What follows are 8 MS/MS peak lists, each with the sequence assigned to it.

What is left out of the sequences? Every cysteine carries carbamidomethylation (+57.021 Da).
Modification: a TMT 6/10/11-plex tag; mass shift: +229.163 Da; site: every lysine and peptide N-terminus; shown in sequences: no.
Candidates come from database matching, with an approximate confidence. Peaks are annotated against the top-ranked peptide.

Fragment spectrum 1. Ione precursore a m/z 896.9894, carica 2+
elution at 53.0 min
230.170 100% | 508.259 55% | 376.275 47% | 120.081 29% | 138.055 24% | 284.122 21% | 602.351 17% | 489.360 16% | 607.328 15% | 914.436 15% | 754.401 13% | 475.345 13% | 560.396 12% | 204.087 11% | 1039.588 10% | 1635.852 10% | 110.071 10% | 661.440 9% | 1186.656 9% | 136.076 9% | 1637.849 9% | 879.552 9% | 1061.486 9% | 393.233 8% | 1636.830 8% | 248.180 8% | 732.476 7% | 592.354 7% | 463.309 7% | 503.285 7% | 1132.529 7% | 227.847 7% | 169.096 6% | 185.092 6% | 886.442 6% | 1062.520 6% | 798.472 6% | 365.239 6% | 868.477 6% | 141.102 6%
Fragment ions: 376.275 y1 | 489.360 y2 | 560.396 y3 | 661.440 y4 | 732.476 y5 | 879.552 y6 | 1039.588 y7 | 1186.656 y8 | 393.233 b1 | 508.259 b2 | 607.328 b3 | 754.401 b4 | 914.436 b5 | 1061.486 b6 | 1132.529 b7 | 365.239 a1 | 120.081 F immonium | 136.076 Y immonium | 230.170 cleaved tag
Peptide call: YDVFCFATALK, probability 0.99

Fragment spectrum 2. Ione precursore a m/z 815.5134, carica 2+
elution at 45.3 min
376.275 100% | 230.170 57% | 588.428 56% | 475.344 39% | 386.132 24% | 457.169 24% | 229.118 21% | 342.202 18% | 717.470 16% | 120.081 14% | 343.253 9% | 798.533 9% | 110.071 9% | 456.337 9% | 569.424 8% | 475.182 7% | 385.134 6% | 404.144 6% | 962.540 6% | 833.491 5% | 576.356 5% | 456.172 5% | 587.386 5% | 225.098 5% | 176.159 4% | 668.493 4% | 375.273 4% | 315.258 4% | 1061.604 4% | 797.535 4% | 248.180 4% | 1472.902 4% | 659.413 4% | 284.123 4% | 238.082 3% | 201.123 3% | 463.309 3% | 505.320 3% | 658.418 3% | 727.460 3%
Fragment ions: 376.275 y1 | 505.320 y2 | 576.356 y3 | 833.491 y6 | 962.540 y7 | 1061.604 y8 | 343.253 b1 | 456.337 b2 | 569.424 b3 | 668.493 b4 | 797.535 b5 | 315.258 a1 | 342.202 internal LVE | 230.170 cleaved tag
Peptide call: LLLVEGSIAEK, probability 0.99

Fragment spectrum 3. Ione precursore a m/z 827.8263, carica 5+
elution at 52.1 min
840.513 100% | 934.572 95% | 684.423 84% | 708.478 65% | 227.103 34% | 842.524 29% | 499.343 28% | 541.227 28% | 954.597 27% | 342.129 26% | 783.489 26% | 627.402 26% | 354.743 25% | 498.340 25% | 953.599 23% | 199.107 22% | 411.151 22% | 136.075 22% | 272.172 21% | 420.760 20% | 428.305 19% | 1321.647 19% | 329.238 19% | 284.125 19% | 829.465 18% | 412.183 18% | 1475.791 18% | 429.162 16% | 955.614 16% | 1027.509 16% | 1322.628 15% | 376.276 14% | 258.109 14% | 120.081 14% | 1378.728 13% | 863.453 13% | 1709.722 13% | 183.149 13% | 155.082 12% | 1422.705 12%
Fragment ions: 272.172 y2 | 498.340 y4 | 708.478 y6 | 354.743 y6^2 | 934.572 y8 | 329.238 b1 | 428.305 b2 | 499.343 b3 | 627.402 b4 | 684.423 b5 | 783.489 b6 | 840.513 b7 | 953.599 b8 | 155.082 internal PG | 199.107 internal PE-28 | 227.103 internal PE | 258.109 internal EQ | 284.125 internal PGE | 342.129 internal PED | 412.183 internal PGEQ | 429.162 internal PEDS | 541.227 internal PGEQE | 120.081 F immonium | 954.597 b8 13C
Peptide call: VVAQGVGIPEDSIFTMADRGECVPGEQEPEPILIPR, probability 0.90

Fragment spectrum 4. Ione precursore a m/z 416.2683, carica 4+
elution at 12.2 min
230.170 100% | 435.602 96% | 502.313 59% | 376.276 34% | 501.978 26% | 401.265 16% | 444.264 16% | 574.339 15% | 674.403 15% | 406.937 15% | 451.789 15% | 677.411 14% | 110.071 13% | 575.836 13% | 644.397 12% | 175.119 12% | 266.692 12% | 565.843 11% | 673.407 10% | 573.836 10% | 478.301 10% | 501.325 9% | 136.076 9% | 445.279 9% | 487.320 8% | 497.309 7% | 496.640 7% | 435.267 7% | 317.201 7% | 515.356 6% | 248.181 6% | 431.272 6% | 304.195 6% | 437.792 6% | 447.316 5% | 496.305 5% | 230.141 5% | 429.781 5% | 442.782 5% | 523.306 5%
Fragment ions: 376.276 y1 | 266.692 y2^2 | 431.272 y5^2 | 406.937 y6^3 | 445.279 y7^3 | 444.264 b2 | 401.265 b3^2 | 451.789 b4^2 | 501.325 b5^2 | 565.843 b6^2 | 515.356 y2-17 | 644.397 y3-17 | 442.782 b4-18^2 | 574.339 internal DKT | 673.407 internal DKTV | 230.170 cleaved tag
Peptide call: VDKTVERK, probability 0.99

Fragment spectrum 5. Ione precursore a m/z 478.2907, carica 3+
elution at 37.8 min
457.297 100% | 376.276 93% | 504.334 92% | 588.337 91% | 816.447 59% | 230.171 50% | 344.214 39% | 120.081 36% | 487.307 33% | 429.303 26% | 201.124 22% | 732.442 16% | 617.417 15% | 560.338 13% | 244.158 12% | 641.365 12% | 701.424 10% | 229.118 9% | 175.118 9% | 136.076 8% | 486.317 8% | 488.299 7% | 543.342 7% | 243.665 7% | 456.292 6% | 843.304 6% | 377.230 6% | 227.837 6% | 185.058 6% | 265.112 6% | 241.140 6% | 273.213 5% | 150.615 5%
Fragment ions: 376.276 y1 | 504.334 y2 | 617.417 y3 | 732.442 y4 | 344.214 b1 | 457.297 b2 | 588.337 b3 | 701.424 b4 | 816.447 b5 | 487.307 y2-17 | 244.158 y2-17^2 | 429.303 a2 | 560.338 a3 | 201.124 internal ID-28 | 229.118 internal ID | 230.171 cleaved tag
Peptide call: NLMIDIQK, probability 0.99

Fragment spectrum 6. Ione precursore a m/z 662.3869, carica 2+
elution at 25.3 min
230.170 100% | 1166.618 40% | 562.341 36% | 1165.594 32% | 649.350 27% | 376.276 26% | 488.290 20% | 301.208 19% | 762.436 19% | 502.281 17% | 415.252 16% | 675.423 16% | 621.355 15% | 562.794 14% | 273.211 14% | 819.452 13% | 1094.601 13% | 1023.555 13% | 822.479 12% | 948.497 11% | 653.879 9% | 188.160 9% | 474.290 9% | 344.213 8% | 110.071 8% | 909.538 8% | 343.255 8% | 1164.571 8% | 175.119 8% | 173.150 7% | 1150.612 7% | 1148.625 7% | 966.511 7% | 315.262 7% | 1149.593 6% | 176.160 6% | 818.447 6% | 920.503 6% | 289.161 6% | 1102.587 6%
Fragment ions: 376.276 y1 | 562.341 y3 | 675.423 y4 | 1023.555 y7 | 301.208 b1 | 415.252 b2 | 502.281 b3 | 649.350 b4 | 762.436 b5 | 819.452 b6 | 948.497 b7 | 488.290 y2-17 | 273.211 a1 | 474.290 a3 | 621.355 a4 | 920.503 a7 | 653.879 prec-17^2 | 230.170 cleaved tag
Peptide call: ANSFLGEK, probability 0.99

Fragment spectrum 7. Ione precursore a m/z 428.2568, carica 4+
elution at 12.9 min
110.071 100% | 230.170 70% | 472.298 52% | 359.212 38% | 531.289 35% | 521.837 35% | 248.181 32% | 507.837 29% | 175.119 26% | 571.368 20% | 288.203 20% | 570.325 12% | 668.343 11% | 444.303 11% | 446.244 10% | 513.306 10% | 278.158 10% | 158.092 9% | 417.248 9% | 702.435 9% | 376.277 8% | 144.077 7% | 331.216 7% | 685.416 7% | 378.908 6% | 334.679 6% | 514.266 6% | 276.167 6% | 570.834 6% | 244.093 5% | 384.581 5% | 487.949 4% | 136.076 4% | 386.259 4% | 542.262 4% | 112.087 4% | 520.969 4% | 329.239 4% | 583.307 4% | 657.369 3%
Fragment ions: 175.119 y1 | 288.203 y2 | 417.248 y3 | 531.289 y4 | 668.343 y5 | 334.679 y5^2 | 513.306 y6^2 | 570.325 y7^2 | 359.212 b1 | 472.298 b2 | 571.368 b3 | 685.416 b4 | 521.837 b5^2 | 158.092 y1-17 | 514.266 y4-17 | 331.216 a1 | 444.303 a2 | 244.093 internal NE | 110.071 H immonium | 112.087 R-17 immonium | 230.170 cleaved tag
Peptide call: EIVNKHNELR, probability 0.99

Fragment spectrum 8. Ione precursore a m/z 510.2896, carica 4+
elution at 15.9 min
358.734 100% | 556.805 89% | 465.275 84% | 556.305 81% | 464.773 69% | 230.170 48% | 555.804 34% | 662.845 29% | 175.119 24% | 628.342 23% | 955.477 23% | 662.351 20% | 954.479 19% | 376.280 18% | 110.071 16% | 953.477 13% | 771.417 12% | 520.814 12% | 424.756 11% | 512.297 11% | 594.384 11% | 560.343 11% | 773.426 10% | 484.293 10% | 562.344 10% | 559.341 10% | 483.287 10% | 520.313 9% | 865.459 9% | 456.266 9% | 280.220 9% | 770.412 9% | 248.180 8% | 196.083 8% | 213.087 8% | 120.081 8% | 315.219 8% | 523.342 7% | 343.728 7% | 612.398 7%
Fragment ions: 175.119 y1 | 315.219 y3^2 | 358.734 y4^2 | 464.773 y6^2 | 424.756 b3^2 | 555.804 b5^2 | 612.398 y3-17 | 120.081 F immonium | 230.170 cleaved tag
Peptide call: KTCFDPDSPKR, probability 0.99

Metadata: Sample species: Homo sapiens. Sample conditions: material: vitreous humor. Proteins were proteolysed with trypsin. Data were collected with HCD fragmentation on Orbitrap Exploris 480.